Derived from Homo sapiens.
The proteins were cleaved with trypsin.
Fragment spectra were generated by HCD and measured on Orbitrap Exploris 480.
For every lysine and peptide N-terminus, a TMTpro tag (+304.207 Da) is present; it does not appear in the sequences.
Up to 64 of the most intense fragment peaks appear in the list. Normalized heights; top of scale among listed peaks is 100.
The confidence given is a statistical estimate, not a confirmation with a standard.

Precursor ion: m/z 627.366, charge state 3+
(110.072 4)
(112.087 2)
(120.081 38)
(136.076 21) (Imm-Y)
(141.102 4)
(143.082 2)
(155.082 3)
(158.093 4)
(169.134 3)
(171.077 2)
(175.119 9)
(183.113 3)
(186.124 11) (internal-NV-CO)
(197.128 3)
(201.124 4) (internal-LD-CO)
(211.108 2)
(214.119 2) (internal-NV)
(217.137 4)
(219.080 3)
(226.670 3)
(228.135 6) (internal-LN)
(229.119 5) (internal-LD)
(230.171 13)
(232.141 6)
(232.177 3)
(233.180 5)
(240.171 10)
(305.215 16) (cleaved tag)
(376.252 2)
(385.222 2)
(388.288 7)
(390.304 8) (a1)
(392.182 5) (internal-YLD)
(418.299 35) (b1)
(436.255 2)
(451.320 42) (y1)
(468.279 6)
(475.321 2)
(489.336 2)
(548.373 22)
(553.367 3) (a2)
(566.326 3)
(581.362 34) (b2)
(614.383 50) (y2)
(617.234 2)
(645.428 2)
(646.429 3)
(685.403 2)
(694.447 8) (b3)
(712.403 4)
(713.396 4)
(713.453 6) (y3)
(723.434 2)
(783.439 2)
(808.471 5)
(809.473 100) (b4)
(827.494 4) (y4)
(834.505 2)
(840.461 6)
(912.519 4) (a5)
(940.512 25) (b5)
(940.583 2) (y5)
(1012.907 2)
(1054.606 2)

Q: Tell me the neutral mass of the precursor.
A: From (m/z − 1.00728) × 3 we get 1879.076 Da.

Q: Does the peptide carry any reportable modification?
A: No, none.

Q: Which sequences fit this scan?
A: IYLDMLNVYK - very high, 99%

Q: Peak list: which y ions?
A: y1, y2, y3, y4 and y5.

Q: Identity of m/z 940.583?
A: Peak m/z 940.583 -> y5: the last 5 residues (LNVYK), charge 1+.